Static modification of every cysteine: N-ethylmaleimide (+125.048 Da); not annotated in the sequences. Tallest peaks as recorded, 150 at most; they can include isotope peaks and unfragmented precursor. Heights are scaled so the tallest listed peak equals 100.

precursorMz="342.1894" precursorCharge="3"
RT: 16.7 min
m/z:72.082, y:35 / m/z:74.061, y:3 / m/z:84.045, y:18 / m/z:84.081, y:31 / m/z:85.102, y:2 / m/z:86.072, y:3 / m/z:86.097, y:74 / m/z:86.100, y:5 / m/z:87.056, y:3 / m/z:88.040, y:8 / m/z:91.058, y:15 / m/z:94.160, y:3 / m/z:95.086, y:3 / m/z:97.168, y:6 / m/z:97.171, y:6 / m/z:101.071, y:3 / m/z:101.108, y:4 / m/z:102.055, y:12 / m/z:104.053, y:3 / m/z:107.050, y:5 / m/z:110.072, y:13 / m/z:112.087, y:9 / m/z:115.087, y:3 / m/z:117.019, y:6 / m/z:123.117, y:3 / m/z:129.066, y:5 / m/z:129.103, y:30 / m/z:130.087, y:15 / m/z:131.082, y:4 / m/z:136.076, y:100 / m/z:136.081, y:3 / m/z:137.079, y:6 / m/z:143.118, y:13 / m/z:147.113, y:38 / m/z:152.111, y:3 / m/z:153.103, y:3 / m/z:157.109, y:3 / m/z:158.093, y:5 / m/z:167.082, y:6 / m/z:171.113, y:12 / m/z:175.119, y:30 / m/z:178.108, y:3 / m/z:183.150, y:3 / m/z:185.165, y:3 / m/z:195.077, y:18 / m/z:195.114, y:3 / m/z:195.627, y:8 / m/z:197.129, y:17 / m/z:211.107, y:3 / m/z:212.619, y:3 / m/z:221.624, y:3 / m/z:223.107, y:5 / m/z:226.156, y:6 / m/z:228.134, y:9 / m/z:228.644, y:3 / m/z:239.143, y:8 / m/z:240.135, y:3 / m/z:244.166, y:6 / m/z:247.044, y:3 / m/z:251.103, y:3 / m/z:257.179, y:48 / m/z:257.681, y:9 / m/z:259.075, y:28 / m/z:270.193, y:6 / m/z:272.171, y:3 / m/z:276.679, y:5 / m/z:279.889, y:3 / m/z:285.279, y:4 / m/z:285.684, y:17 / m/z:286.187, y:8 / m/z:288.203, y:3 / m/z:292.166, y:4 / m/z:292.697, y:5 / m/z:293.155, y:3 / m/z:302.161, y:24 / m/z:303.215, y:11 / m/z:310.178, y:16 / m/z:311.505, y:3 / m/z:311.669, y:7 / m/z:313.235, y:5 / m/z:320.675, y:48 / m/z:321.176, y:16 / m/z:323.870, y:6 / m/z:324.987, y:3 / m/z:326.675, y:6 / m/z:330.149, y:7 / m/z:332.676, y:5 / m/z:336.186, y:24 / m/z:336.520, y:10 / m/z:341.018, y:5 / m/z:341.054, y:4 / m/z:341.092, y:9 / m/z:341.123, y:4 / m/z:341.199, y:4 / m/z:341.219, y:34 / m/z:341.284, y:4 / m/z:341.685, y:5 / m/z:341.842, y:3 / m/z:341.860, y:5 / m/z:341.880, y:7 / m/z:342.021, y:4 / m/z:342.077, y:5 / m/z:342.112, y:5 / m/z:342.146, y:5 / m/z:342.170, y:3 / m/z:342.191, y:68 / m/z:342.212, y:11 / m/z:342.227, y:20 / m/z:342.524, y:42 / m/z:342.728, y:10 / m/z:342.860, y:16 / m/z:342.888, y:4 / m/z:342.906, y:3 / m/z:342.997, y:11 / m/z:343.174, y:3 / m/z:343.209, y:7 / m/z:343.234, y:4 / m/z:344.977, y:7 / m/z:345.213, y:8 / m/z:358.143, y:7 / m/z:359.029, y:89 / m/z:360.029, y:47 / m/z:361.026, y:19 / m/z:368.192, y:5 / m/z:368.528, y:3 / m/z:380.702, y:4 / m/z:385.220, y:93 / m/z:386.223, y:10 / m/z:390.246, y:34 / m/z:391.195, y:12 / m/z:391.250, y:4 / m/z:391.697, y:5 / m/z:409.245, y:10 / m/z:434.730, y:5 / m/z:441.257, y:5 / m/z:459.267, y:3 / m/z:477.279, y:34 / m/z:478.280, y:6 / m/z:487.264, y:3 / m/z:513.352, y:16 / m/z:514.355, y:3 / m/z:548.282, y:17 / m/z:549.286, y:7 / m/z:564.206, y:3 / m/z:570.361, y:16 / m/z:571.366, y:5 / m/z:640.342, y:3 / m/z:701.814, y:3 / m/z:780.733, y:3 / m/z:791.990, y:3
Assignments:
y1 175.119
y2 303.215
y2²⁺ 152.111
y3 390.246
y3²⁺ 195.627
y4 477.279
y4²⁺ 239.143
y5 640.342
y5²⁺ 320.675
y7²⁺ 434.730
b2 270.193
b3 385.220
b4 548.282
y1-H2O 157.109
y1-NH3 158.093
y4-H2O 459.267
y5-H2O²⁺ 311.669
b3-NH3 368.192
parent-H2O³⁺ 336.186
parent³⁺ 342.191
K-NH3 immonium 84.081
L/I immonium 86.097
D immonium 88.040
K immonium 101.108
R-NH3 immonium 112.087
Y immonium 136.076
Y immonium 13C 137.079
y5²⁺ 13C 321.176
parent-H2O³⁺ 13C 336.520
parent³⁺ 13C 342.524
parent³⁺ 13C2 342.860
b3 13C 386.223
y3 13C 391.250
y4 13C 478.280
b4 13C 549.286
Potential peptides:
- RLDYSSKR - 99%
PTMs: none | Calculated mass: 1023.5461 Da | Precursor mass error: +0.2 ppm | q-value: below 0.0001 | Taxon: Drosophila melanogaster

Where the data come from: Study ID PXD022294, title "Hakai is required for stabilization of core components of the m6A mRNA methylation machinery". Biological source: Drosophila melanogaster. Conditions of this sample: strain: S2R+; material: cells; genotype: control knockdown (lacZ dsRNA). The enzyme used for digestion was trypsin. Precursors were fragmented using HCD; instrument: Q Exactive Plus.